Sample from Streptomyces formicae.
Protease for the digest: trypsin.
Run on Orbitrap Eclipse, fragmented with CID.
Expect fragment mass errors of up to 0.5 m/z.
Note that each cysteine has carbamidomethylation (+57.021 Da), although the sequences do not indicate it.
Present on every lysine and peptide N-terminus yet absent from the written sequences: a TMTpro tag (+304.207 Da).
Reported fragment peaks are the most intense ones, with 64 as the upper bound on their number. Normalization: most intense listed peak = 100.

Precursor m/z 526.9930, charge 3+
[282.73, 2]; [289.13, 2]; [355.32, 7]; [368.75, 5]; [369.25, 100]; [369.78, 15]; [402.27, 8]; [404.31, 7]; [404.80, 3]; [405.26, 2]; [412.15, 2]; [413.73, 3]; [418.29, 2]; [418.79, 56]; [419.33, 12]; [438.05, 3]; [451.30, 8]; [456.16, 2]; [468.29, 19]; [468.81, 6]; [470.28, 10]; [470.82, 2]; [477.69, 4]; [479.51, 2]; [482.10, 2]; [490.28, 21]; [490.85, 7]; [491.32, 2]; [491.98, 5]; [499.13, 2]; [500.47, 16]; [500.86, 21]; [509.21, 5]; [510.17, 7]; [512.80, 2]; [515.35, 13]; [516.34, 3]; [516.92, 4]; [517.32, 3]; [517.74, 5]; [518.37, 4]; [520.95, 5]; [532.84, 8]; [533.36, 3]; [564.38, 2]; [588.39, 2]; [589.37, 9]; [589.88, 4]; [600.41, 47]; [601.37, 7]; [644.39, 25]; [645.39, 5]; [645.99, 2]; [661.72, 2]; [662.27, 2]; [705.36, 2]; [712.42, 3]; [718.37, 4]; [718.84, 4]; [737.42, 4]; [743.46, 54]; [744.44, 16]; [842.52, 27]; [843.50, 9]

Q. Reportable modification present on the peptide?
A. The answer is no.

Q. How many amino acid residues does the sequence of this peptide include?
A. Peptide length = 11 residues.

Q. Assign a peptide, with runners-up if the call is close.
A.
1) VPVHVVELINR | 99%

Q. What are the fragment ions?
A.
289.13,y2+
369.25,b4++
402.27,y3+
404.31,b1+
418.79,b5++
468.29,b6++
490.28,y8++
515.35,y4+
516.34,y4+ iso1
532.84,b7++
589.37,b8++
600.41,b3+
601.37,b3+ iso1
644.39,y5+
645.39,y5+ iso1
645.99,b9++
737.42,b4+
743.46,y6+
744.44,y6+ iso1
842.52,y7+
843.50,y7+ iso1

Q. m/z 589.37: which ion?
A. The identity of the m/z 589.37 peak is b8++: the first 8 residues (VPVHVVEL), charge 2+.